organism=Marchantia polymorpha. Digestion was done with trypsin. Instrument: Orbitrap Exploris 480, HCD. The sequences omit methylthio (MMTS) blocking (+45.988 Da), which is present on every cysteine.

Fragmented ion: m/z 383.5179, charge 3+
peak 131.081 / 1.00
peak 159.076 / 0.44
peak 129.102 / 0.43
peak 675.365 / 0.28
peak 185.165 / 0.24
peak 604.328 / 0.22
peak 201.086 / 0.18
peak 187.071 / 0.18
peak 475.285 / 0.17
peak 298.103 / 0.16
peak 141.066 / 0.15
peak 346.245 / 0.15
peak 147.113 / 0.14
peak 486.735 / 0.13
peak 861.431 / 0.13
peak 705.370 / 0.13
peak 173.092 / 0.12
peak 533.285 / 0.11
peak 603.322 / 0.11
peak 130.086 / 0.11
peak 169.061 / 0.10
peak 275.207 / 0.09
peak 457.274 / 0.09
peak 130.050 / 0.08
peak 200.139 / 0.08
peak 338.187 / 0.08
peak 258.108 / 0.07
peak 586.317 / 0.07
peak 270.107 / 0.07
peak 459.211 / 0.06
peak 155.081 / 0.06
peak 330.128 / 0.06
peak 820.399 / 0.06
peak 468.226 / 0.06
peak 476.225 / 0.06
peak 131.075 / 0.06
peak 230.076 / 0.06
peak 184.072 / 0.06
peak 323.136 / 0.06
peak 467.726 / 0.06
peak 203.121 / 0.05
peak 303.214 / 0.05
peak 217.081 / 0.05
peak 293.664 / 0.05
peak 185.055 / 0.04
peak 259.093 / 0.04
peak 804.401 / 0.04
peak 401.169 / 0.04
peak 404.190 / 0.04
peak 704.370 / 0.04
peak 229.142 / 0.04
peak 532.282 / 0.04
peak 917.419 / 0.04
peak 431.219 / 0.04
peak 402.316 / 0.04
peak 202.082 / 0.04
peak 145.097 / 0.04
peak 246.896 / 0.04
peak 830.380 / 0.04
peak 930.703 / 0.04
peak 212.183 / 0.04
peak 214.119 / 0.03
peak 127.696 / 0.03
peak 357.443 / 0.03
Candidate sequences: {"SAEGEAEEAKK": "99%"}
PTMs: none; Molecular formula: C46H77N13O21; Calculated monoisotopic mass: 1147.5357 Da; Precursor mass error: -3.3 ppm; Intensity explained: 69%; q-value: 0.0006; Cleavage: one end was not made by the enzyme
Ion assignments:
129.102: y(1)-H2O+
130.086: y(1)-NH3+
131.081: a(2)+
141.066: b(2)-H2O+
147.113: y(1)+
159.076: b(2)+
169.061: int. EG-H2O
173.092: int. AE-CO
187.071: int. EG
200.139: int. AK
201.086: int. AE
229.142: y(4)-H2O++
258.108: int. AEG
259.093: int. EE
270.107: b(3)-H2O+
275.207: y(2)+
293.664: y(5)-H2O++
330.128: int. EAE
338.187: y(6)++
346.245: y(3)+
401.169: int. AEEA
431.219: y(8)++
457.274: y(4)-H2O+
475.285: y(4)+
486.735: y(9)-H2O++
586.317: y(5)-H2O+
604.328: y(5)+
675.365: y(6)+
804.401: y(7)+
861.431: y(8)+